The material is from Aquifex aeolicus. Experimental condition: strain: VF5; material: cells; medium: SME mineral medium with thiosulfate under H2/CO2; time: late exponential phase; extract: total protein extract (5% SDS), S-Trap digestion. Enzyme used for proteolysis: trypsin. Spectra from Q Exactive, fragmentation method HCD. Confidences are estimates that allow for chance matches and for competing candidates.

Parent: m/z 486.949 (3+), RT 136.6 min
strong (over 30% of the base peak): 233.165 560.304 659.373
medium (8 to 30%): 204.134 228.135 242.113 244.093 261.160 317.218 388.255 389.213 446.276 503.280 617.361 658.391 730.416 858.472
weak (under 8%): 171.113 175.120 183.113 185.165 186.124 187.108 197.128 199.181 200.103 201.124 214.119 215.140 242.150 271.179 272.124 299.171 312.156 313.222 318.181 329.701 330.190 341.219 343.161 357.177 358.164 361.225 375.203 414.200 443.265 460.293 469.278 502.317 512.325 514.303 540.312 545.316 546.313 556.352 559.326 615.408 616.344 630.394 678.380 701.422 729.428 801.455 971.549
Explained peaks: 204.134 y2 +GK; 317.218 y3 +L; 388.255 y4 +A; 503.280 y5 +D; 560.304 y6 +G; 659.373 y7 +V; 330.190 y7²⁺; 730.416 y8 +A; 858.472 y10 +GA; 971.549 y11 +L; 261.160 b2 +FI; 318.181 b3 +G; 658.391 b7; 729.428 b8 +A; 186.124 y2-H2O; 187.108 y2-NH3; 233.165 a2; 630.394 a7; 171.113 int(IG); 200.103 int(GAA); 228.135 int(GAV); 242.150 int(IGA); 244.093 int(GDA); 272.124 int(VGD); 299.171 int(GAAV); 341.219 int(IGAV); 343.161 int(AVGD); 357.177 int(GDAL)
Proposed sequence: FIGAVLGAAVGDALGK
Match confidence: 0.99
Alternative assignments: none close
Share of listed intensity explained: 70%; Bonds covered: 12 of 15; From protein: ADP-ribosylglycohydrolase (draG, O66816); Residues: 9-24; Taxon: Aquifex aeolicus; Observed mass: 1457.825 Da